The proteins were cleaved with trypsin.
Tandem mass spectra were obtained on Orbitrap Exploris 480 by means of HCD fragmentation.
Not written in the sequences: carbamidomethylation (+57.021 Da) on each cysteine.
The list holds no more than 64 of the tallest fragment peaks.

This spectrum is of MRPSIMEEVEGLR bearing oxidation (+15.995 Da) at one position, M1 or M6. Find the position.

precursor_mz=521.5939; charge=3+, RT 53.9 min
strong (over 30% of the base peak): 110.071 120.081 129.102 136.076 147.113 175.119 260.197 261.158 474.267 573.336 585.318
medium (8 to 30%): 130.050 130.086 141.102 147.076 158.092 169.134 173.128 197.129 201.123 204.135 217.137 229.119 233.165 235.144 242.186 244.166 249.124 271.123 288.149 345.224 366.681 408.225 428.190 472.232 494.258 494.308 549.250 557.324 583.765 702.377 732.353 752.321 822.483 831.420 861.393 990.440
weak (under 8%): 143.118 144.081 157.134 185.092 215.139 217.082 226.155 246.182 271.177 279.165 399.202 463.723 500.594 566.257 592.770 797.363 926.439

ion(s): b2 at 288.149, b4 at 472.232 and b5 at 585.318 | fits: M6 | does not fit: M1. Site assignment: M6 (MRPSIM[Oxidation]EEVEGLR).

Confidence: almost certain
Identified fragments:
- y1-NH3, 158.092
- y1, 175.119
- b2-NH3, 271.123
- y2-NH3, 271.177
- b2, 288.149
- y3, 345.224
- b6 2+, 366.681
- b4, 472.232
- y4, 474.267
- a5, 557.324
- y5, 573.336
- b5, 585.318
- y6, 702.377
- b6, 732.353
- y7, 831.420
- b7, 861.393
- b8-CH4SO, 926.439
- b8, 990.440